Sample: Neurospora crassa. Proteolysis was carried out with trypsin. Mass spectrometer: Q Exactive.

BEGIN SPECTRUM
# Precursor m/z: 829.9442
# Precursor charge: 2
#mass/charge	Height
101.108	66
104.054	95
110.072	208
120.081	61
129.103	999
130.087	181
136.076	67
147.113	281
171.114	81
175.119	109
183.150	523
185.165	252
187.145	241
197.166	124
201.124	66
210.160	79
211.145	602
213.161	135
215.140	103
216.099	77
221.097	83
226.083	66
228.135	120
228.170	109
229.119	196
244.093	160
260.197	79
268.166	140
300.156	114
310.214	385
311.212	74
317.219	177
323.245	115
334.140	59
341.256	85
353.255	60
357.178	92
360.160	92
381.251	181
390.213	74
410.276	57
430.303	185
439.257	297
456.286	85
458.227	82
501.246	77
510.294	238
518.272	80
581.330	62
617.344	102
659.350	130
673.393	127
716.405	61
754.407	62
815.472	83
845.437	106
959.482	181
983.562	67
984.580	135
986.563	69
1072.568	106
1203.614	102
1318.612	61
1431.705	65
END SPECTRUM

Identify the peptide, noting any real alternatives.
1. KVLDMLNGDNELGIK | 0.99

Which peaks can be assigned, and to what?
m/z 147.113: y(1)
m/z 260.197: y(2)
m/z 317.219: y(3)
m/z 430.303: y(4)
m/z 673.393: y(6)
m/z 845.437: y(8)
m/z 959.482: y(9)
m/z 1072.568: y(10)
m/z 1203.614: y(11)
m/z 1431.705: y(13)
m/z 228.170: b(2)
m/z 341.256: b(3)
m/z 456.286: b(4)
m/z 129.103: y(1)-18
m/z 130.087: y(1)-17
m/z 210.160: b(2)-18
m/z 211.145: b(2)-17
m/z 323.245: b(3)-18
m/z 439.257: b(4)-17
m/z 101.108: a(1)
m/z 300.156: int ELG
m/z 357.178: int NEL
m/z 360.160: int LDM
m/z 104.054: immonium M

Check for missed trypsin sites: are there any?
Total missed: 1 (after K1).

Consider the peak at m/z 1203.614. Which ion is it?
m/z 1203.614 = y(11); the last 11 residues (MLNGDNELGIK), charge 1+.

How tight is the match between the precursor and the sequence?
Using the theoretical m/z of 829.9427, one obtains an error of +1.8 ppm.

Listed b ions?
b2, b3 and b4.